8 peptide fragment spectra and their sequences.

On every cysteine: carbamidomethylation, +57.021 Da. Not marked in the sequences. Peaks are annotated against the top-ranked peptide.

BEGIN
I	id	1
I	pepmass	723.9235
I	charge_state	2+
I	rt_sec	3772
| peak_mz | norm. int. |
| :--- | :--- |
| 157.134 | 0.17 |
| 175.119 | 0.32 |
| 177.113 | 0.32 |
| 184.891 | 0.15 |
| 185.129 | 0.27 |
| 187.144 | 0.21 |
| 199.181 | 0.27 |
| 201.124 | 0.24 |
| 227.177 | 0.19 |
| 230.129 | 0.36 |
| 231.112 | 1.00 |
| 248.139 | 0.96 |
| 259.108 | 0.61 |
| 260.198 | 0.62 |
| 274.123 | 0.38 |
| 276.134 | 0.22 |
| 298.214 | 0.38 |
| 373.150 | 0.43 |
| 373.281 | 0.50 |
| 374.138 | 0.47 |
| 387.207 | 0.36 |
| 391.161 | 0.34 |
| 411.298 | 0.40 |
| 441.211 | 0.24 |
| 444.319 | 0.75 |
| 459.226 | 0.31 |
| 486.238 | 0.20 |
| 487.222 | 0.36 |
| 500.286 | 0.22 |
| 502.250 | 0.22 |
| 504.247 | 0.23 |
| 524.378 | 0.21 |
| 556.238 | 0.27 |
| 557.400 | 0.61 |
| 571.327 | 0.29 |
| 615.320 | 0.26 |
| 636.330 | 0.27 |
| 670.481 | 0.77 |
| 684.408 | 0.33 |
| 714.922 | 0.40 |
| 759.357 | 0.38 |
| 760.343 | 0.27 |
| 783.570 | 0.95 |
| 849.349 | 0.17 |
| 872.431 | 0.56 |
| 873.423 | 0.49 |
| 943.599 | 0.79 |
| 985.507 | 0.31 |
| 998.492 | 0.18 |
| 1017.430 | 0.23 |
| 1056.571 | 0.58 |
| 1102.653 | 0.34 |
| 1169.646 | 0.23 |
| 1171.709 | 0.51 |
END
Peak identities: 260.20 -> y2 | 373.28 -> y3 | 444.32 -> y4 | 557.40 -> y5 | 670.48 -> y6 | 783.57 -> y7 | 943.60 -> y8 | 1171.71 -> y10 | 276.13 -> b2 | 391.16 -> b3 | 504.25 -> b4 | 259.11 -> b2-NH3 | 373.15 -> b3-H2O | 374.14 -> b3-NH3 | 486.24 -> b4-H2O | 487.22 -> b4-NH3 | 759.36 -> b6-H2O | 872.43 -> b7-H2O | 873.42 -> b7-NH3 | 985.51 -> b8-H2O | 1169.65 -> b10-H2O | 248.14 -> a2 | 714.92 -> precursor-H2O²⁺ | 157.13 -> int(LA-CO) | 185.13 -> int(LA) | 199.18 -> int(LL-CO) | 227.18 -> int(LL) | 274.12 -> int(LC) | 298.21 -> int(LLA) | 387.21 -> int(LCL) | 411.30 -> int(LLLA) | 500.29 -> int(LCLL)
Likeliest peptide: QFDLCLLLALIK (prob. 0.99)
Mods: only the fixed ones
Error: +0.6 ppm
Share of listed intensity explained: 68%
Protein: E3 ubiquitin-protein ligase DZIP3 (DZIP3, Q86Y13)
Neutral mass: 1445.832 Da
Stretches of unproven order: Q1-F2, I11-K12

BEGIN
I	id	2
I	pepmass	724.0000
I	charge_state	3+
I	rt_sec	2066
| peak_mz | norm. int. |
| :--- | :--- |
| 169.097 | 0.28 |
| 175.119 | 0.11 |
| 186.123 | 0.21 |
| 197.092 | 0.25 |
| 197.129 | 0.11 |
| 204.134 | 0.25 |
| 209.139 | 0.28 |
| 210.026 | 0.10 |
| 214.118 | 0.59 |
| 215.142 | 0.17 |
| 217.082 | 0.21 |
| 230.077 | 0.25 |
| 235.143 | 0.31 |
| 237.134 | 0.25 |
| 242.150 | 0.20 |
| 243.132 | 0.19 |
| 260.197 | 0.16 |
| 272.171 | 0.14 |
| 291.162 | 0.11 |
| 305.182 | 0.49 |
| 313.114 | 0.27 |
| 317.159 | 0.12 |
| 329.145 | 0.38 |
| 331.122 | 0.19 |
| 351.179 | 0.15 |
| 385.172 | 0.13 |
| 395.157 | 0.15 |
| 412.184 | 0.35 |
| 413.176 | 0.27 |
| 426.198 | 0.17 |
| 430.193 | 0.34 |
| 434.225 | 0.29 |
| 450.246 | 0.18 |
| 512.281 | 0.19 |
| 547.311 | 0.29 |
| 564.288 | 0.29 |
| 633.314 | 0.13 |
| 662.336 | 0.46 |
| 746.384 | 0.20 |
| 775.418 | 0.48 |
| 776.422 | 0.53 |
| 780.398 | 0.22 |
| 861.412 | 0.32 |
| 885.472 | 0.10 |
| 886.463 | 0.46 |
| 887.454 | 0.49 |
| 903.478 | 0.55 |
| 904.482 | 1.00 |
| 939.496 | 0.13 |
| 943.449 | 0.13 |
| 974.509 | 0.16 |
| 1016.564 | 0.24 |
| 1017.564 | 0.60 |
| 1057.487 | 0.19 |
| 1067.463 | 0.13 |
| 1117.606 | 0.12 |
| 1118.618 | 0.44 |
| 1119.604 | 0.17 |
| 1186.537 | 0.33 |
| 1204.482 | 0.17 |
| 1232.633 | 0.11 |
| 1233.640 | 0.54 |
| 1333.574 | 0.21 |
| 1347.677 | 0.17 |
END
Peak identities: 260.20 -> y2 | 512.28 -> y4 | 746.38 -> y6 | 861.41 -> y7 | 1333.57 -> y11 | 237.13 -> b2 | 351.18 -> b3 | 450.25 -> b4 | 564.29 -> b5 | 1067.46 -> b9 | 209.14 -> a2
Likeliest peptide: HVNVNCLDDELDSFHDLK (prob. 0.90)
Mods: only the fixed ones
Error: -0.7 ppm
Share of listed intensity explained: 14%
Protein: Coiled-coil domain-containing protein 138 (CCDC138, Q96M89)
Neutral mass: 2168.978 Da
Stretches of unproven order: H1-V2, C6-L7, E10-L11, S13-F14, H15-D16, L17-K18

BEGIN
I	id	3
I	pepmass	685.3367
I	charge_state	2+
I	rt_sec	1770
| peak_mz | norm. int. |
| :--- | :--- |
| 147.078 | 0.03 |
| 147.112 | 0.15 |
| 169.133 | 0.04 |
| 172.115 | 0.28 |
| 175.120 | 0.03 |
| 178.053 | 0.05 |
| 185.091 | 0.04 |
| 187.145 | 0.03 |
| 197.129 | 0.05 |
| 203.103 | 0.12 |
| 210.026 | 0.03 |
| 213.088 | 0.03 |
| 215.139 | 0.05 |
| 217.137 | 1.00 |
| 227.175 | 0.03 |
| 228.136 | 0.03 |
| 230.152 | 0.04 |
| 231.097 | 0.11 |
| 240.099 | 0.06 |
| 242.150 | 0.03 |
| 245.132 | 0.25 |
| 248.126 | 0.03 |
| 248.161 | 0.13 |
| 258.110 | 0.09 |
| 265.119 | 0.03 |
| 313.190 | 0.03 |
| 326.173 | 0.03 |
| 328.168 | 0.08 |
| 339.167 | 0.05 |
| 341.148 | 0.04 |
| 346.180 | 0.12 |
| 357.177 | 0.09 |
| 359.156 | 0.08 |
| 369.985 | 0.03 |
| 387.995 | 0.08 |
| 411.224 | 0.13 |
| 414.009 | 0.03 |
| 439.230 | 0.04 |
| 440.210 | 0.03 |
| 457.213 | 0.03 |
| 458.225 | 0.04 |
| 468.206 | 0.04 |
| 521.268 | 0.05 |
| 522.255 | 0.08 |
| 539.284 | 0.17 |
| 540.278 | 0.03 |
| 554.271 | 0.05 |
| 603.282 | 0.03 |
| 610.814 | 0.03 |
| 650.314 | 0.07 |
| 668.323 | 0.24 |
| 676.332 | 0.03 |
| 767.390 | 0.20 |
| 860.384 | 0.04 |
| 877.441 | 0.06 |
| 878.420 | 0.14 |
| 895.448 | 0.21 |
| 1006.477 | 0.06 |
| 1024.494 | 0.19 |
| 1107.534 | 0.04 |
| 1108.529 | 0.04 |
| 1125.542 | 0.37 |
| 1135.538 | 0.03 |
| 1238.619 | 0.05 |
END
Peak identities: 147.11 -> y1 | 248.16 -> y2 | 411.22 -> y3 | 539.28 -> y4 | 668.32 -> y5 | 767.39 -> y6 | 895.45 -> y7 | 1024.49 -> y8 | 1125.54 -> y9 | 1238.62 -> y10 | 245.13 -> b2 | 346.18 -> b3 | 603.28 -> b5 | 230.15 -> y2-H2O | 521.27 -> y4-H2O | 522.26 -> y4-NH3 | 650.31 -> y5-H2O | 877.44 -> y7-H2O | 878.42 -> y7-NH3 | 439.23 -> y7-H2O²⁺ | 1006.48 -> y8-H2O | 1107.53 -> y9-H2O | 1108.53 -> y9-NH3 | 554.27 -> y9-H2O²⁺ | 610.81 -> y10-H2O²⁺ | 328.17 -> b3-H2O | 457.21 -> b4-H2O | 217.14 -> a2 | 676.33 -> precursor-H2O²⁺ | 187.15 -> int(LT-CO) | 197.13 -> int(LT-H2O) | 203.10 -> int(TE-CO) | 213.09 -> int(TE-H2O) | 215.14 -> int(LT) | 228.14 -> int(QV) | 231.10 -> int(TE) | 240.10 -> int(EQ-H2O) | 258.11 -> int(EQ) | 265.12 -> int(YT) | 339.17 -> int(EQV-H2O) | 341.15 -> int(TEQ-H2O) | 357.18 -> int(EQV) | 359.16 -> int(TEQ) | 458.23 -> int(TEQV)
Likeliest peptide: MLTEQVEQYTK (prob. 0.99)
Mods: none
Error: -0.5 ppm
Share of listed intensity explained: 84%
Protein: Centrosomal protein of 290 kDa (CEP290, O15078)
Neutral mass: 1368.659 Da
Stretches of unproven order: none

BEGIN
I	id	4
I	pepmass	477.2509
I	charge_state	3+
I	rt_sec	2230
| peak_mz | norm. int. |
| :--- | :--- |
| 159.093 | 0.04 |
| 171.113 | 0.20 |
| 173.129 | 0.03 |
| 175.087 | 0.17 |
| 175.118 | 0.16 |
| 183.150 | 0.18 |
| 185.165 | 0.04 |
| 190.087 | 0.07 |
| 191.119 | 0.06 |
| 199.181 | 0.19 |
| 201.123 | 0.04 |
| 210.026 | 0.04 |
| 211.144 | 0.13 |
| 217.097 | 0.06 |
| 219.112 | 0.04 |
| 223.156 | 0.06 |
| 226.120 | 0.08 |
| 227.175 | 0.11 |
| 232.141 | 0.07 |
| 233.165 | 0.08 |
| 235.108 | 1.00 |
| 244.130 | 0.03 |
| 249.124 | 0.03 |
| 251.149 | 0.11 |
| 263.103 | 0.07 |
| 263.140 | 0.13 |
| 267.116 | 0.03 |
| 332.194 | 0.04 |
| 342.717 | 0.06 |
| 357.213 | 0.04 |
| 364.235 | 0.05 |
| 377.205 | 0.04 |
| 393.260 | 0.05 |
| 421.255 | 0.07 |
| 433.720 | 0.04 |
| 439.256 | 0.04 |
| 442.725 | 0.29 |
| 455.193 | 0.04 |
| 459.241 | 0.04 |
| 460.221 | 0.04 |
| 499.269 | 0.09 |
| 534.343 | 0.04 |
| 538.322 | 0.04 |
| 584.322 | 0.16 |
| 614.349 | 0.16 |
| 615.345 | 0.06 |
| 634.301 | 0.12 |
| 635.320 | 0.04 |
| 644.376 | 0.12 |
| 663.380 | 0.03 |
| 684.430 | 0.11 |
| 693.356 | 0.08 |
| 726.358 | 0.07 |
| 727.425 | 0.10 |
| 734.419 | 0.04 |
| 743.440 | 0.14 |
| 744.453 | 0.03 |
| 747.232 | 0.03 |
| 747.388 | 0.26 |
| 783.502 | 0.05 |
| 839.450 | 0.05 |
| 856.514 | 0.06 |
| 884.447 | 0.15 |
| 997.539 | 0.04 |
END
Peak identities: 377.21 -> y3 | 634.30 -> y5 | 747.39 -> y6 | 884.45 -> y7 | 442.73 -> y7²⁺ | 997.54 -> y8 | 499.27 -> y8²⁺ | 584.32 -> y10²⁺ | 263.10 -> b2 | 244.13 -> y4-H2O²⁺ | 433.72 -> y7-H2O²⁺ | 235.11 -> a2 | 364.24 -> int(LLH) | 421.26 -> int(GLLH)
Likeliest peptide: DFGLLHLEQTEK (prob. 0.99)
Mods: none
Error: +4.2 ppm
Share of listed intensity explained: 39%
Protein: E3 ubiquitin-protein ligase DZIP3 (DZIP3, Q86Y13)
Neutral mass: 1428.731 Da
Stretches of unproven order: D1-F2, G3-L4, E8-Q9, T10-K12

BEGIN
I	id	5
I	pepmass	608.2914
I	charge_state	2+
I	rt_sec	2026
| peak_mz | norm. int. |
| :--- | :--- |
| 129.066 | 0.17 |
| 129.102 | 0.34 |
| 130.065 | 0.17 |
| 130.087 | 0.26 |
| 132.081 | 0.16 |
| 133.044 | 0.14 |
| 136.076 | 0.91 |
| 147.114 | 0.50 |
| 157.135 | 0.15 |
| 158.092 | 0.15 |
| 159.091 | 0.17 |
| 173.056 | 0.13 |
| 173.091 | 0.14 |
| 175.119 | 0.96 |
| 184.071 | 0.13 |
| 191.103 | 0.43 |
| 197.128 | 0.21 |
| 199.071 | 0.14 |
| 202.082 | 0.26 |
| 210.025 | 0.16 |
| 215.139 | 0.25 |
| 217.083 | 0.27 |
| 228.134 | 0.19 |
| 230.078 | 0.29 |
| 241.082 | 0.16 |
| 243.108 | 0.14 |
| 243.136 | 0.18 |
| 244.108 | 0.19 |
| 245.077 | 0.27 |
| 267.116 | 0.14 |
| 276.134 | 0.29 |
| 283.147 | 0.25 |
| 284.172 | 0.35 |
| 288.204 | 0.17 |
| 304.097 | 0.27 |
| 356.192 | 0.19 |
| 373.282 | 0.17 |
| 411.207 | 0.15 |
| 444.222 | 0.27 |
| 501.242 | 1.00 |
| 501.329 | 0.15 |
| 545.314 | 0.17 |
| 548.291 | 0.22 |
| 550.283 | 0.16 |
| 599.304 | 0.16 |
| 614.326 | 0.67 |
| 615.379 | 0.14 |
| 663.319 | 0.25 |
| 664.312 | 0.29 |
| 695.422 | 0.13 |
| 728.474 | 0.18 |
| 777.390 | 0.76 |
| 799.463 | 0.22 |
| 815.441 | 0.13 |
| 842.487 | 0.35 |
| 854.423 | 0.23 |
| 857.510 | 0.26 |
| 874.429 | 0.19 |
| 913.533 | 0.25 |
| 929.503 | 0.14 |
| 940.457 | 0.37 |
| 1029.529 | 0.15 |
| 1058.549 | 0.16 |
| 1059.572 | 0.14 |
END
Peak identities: 175.12 -> y1 | 444.22 -> y4 | 501.24 -> y5 | 614.33 -> y6 | 777.39 -> y7 | 940.46 -> y8 | 129.07 -> b2 | 276.13 -> b3 | 158.09 -> y1-NH3 | 136.08 -> imm. Y
Likeliest peptide: AGFYYIGPGDR (prob. 0.99)
Mods: none
Error: -3.1 ppm
Share of listed intensity explained: 33%
Neutral mass: 1214.568 Da
Stretches of unproven order: A1-G2, P8-D10

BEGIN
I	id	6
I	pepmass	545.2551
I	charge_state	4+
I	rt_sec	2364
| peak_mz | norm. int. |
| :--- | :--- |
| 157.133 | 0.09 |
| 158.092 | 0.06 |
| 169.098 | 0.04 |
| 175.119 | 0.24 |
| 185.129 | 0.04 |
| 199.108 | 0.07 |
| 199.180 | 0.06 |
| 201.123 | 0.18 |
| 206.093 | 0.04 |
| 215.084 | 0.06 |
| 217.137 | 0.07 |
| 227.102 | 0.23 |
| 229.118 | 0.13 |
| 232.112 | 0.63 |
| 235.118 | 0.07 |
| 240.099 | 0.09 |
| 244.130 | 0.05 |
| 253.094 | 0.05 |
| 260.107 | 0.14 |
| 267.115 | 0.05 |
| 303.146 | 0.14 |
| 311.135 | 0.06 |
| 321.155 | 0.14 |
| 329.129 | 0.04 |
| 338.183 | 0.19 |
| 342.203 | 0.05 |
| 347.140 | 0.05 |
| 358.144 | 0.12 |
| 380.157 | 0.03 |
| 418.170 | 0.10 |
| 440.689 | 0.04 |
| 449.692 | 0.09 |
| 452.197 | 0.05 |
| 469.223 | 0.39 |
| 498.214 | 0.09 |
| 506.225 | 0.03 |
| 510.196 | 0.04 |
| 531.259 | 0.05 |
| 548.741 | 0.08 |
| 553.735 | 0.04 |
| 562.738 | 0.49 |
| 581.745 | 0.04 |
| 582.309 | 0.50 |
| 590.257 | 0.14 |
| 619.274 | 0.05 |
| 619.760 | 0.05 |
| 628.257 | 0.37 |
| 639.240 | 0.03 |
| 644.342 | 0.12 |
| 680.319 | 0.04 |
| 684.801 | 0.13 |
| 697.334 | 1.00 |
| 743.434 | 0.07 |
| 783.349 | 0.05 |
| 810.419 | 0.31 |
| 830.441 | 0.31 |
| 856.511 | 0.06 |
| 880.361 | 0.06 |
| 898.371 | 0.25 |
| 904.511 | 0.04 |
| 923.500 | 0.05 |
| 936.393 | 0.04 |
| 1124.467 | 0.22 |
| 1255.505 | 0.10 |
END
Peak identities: 175.12 -> y1 | 338.18 -> y2 | 469.22 -> y3 | 235.12 -> y3²⁺ | 582.31 -> y4 | 697.33 -> y5 | 810.42 -> y6 | 923.50 -> y7 | 783.35 -> b6 | 898.37 -> b7 | 449.69 -> b7²⁺ | 498.21 -> b8²⁺ | 1124.47 -> b9 | 562.74 -> b9²⁺ | 1255.51 -> b10 | 628.26 -> b10²⁺ | 684.80 -> b11²⁺ | 158.09 -> y1-NH3 | 321.16 -> y2-NH3 | 452.20 -> y3-NH3 | 880.36 -> b7-H2O | 440.69 -> b7-H2O²⁺ | 553.74 -> b9-H2O²⁺ | 199.11 -> int(PE-CO) | 201.12 -> int(ID-CO) | 227.10 -> int(PE) | 229.12 -> int(ID) | 342.20 -> int(LID) | 358.14 -> int(PEM) | 510.20 -> int(HQED)
Likeliest peptide: MKEHQEDPEMLIDLMYR (prob. 0.99)
Mods: none
Error: -1.9 ppm
Share of listed intensity explained: 66%
Neutral mass: 2176.991 Da
Stretches of unproven order: M1-E6

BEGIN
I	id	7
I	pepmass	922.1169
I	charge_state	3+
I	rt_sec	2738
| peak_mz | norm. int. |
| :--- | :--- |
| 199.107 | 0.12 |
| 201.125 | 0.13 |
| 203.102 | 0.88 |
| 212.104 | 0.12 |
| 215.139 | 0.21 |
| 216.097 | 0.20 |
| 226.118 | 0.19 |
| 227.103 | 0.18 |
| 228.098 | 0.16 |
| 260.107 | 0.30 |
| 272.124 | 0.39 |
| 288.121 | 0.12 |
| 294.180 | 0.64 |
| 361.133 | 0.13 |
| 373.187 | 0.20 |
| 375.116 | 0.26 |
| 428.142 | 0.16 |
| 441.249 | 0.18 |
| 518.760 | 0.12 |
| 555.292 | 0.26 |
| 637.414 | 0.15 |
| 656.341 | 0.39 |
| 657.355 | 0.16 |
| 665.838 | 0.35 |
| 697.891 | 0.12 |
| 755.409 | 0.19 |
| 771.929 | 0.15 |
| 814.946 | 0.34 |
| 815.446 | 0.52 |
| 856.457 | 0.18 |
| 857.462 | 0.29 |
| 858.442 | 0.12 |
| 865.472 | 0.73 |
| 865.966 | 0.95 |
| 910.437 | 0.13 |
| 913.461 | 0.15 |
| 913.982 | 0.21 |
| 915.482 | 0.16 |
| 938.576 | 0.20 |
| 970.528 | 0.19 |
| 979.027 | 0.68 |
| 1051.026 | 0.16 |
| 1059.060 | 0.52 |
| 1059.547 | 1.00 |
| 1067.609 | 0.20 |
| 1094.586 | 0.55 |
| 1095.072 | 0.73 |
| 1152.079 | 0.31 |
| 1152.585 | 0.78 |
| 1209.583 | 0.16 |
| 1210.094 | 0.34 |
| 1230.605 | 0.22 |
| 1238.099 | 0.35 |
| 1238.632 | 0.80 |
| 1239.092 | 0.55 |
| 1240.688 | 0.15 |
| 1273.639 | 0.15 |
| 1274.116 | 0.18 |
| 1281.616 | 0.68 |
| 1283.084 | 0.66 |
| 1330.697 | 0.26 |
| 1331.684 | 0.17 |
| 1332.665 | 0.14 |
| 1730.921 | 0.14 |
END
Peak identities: 294.18 -> y2 | 441.25 -> y3 | 555.29 -> y4 | 656.34 -> y5 | 755.41 -> y6 | 856.46 -> y7 | 697.89 -> y12²⁺ | 814.95 -> y14²⁺ | 865.47 -> y15²⁺ | 979.03 -> y17²⁺ | 1059.06 -> y18²⁺ | 1152.08 -> y20²⁺ | 1209.58 -> y21²⁺ | 1238.10 -> y22²⁺ | 1281.62 -> y23²⁺ | 203.10 -> b2 | 970.53 -> y17-NH3²⁺ | 272.12 -> b3-H2O | 361.13 -> int(TSGD) | 375.12 -> int(SGDD) | 815.45 -> y14²⁺ 13C | 865.97 -> y15²⁺ 13C | 1152.59 -> y20²⁺ 13C | 1210.09 -> y21²⁺ 13C
Likeliest peptide: TTSGDDACNLTSFRPATLTVTNFFK (prob. 0.99)
Mods: only the fixed ones
Error: +4.1 ppm
Share of listed intensity explained: 50%
Protein: Dedicator of cytokinesis protein 7 (DOCK7, Q96N67)
Neutral mass: 2763.329 Da
Stretches of unproven order: D6-A7, N9-L10, S12-F13, R14-L18, F24-K25

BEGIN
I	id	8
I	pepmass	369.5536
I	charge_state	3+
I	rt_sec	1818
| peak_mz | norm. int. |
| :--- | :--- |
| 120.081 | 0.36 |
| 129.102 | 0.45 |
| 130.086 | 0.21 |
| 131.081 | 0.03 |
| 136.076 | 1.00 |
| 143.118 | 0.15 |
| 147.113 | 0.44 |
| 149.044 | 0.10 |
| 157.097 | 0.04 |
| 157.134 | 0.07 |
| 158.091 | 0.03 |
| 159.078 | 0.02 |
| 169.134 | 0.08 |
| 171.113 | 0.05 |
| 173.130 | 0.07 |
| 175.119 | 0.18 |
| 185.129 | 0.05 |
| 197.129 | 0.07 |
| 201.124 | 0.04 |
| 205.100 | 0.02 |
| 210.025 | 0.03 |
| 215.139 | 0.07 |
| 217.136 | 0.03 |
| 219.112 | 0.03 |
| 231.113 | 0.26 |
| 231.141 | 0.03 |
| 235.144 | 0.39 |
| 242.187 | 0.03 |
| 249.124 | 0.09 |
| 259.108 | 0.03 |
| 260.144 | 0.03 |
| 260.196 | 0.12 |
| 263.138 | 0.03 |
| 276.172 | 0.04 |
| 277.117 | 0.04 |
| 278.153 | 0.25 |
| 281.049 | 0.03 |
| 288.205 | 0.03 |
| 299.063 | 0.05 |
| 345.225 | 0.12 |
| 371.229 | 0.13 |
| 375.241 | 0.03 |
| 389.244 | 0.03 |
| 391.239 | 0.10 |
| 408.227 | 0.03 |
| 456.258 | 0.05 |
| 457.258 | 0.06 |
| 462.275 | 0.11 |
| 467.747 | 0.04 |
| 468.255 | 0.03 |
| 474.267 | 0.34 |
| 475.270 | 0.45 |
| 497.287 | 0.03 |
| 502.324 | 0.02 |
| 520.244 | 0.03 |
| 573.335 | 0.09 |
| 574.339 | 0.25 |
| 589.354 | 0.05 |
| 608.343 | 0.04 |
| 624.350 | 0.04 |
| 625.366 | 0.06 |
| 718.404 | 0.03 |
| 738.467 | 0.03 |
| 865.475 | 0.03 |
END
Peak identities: 147.11 -> y1 | 260.20 -> y2 | 389.24 -> y3 | 502.32 -> y4 | 589.35 -> y5 | 865.48 -> y7 | 497.29 -> y8²⁺ | 242.19 -> b2 | 718.40 -> b6 | 129.10 -> y1-H2O | 130.09 -> y1-NH3 | 371.23 -> y3-H2O | 120.08 -> imm. F
Likeliest peptide: IKFESLEIK (prob. 0.99)
Mods: none
Error: +0.6 ppm
Share of listed intensity explained: 26%
Protein: Centriole and centriolar satellite protein OFD1 (OFD1, O75665)
Neutral mass: 1105.639 Da
Stretches of unproven order: F3-E4

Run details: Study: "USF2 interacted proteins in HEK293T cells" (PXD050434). Sample: Homo sapiens. Conditions of this sample: strain: HEK293T; material: cells; genotype: overexpression of GFP-USF2; treatment: GFP-Trap pull-down (bait GFP-USF2); extract: GFP-Trap eluate. The digest was prepared with trypsin. Fragmentation by HCD; spectra measured on Orbitrap Exploris 240.